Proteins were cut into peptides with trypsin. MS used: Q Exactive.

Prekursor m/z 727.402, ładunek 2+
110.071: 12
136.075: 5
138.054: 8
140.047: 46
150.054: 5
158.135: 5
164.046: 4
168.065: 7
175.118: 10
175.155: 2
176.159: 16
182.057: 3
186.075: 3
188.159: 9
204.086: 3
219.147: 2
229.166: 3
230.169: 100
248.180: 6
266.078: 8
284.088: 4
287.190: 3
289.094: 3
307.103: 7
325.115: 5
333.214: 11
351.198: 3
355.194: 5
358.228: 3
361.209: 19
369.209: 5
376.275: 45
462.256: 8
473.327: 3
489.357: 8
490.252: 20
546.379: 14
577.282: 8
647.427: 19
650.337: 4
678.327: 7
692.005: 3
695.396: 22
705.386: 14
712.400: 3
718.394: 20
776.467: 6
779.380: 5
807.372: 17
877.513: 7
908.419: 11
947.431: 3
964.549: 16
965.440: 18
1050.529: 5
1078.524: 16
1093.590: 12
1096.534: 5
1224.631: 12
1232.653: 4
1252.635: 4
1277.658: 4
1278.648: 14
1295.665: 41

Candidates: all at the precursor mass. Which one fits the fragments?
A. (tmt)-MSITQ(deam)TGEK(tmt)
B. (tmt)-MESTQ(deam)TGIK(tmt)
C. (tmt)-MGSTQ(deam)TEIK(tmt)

Choice B, (tmt)-MESTQ(deam)TGIK(tmt). Tally of matched b and y ions: 4 for A, 16 for B and 6 for C.

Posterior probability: 99%
Peaks accounted for: y1 +K(tmt) = 376.275, y2 +I = 489.357, y3 +G = 546.379, y4 +T = 647.427, y5 +Q(deam) = 776.467, y6 +T = 877.513, y7 +S = 964.549, y8 +E = 1093.590, b1 +(tmt)-M = 361.209, b2 +E = 490.252, b3 +S = 577.282, b4 +T = 678.327, b5 +Q(deam) = 807.372, b6 +T = 908.419, b7 +G = 965.440, b8 +I = 1078.524, b7-H2O = 947.431, a1 = 333.214, a2 = 462.256, a4 = 650.337, a5 = 779.380, a8 = 1050.529, p-H2O++ = 718.394, intact tag = 230.169